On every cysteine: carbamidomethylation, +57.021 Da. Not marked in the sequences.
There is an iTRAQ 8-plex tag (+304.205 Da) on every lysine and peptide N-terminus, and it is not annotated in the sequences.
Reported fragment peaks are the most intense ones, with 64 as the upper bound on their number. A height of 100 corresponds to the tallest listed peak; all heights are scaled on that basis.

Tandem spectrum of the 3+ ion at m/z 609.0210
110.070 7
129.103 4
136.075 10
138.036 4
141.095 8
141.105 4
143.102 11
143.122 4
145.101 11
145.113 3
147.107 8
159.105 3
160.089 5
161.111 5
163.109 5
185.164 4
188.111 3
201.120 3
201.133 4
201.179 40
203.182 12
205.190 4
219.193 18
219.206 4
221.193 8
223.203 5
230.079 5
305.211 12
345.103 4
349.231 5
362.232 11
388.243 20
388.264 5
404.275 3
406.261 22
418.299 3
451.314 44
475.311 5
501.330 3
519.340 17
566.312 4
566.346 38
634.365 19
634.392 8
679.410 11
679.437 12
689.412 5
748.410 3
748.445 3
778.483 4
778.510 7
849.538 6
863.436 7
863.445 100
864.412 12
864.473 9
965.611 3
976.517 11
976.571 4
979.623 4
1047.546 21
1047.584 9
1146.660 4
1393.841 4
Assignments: y1 = 451.314, y2 = 566.346, y3 = 679.437, y4 = 778.510, y5 = 849.538, b1 = 406.261, b2 = 519.340, b3 = 634.365, b4 = 748.410, b5 = 863.445, b6 = 976.517, b7 = 1047.546, b2-H2O = 501.330, int. DND = 345.103, intact tag = 305.211
Best hit: TIDNDIAVIDK
Confidence in the match: confident, 99%
PTMs: only the fixed ones | Elemental formula: C66[13C]14H137N19[15N]2O26 | Precursor mass error: -2.3 ppm | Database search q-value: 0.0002 | From protein: ATP-dependent 6-phosphofructokinase (PFK, A0A445BGX7) | Position in protein: 261-271 | Neutral mass: 1824.041 Da | Stretches of unproven order: none

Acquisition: This one is from Arachis hypogaea. Digestion protease: trypsin. The data come from TripleTOF 5600.